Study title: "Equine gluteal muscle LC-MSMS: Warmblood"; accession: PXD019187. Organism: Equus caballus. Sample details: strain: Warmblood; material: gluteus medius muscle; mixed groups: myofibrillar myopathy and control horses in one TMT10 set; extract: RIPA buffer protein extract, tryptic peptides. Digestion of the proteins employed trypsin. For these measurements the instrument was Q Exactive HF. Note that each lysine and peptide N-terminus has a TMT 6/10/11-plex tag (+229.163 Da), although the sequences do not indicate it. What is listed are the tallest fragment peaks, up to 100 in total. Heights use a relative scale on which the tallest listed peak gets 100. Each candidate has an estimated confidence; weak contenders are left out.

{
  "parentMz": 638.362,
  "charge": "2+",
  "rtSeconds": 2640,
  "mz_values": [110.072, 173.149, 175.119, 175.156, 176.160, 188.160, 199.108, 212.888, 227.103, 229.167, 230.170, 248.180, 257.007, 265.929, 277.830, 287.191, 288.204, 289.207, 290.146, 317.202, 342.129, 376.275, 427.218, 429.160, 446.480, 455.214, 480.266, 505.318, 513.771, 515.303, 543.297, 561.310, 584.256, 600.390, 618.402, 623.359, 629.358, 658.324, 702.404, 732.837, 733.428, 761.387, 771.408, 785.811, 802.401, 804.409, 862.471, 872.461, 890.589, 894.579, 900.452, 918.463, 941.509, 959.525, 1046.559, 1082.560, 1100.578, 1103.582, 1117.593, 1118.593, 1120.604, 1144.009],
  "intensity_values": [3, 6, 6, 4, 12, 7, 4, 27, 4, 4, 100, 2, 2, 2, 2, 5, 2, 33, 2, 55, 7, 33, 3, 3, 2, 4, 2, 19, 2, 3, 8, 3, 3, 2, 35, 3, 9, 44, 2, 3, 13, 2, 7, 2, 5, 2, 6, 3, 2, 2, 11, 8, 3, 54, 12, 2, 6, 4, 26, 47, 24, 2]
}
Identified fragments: PE-CO internal at 199.108; PE internal at 227.103; intact tag at 230.170; a1 at 289.207; b1 at 317.202; PED internal at 342.129; y1 at 376.275; PEDI internal at 455.214; y6++ at 480.266; y2 at 505.318; a3 at 515.303; b3 at 543.297; PEDIE internal at 584.256; y3-H2O at 600.390; y3 at 618.402; precursor-H2O++ at 629.358; b4 at 658.324; y4 at 733.428; b5 at 771.408; y5 at 862.471; a6 at 872.461; b6 at 900.452; y6-H2O at 941.509; y6 at 959.525
Top hit: SPEDIEK
ID confidence: weak
Alternatives: SPEDLEK - weak
Neutral mass: 1274.709 Da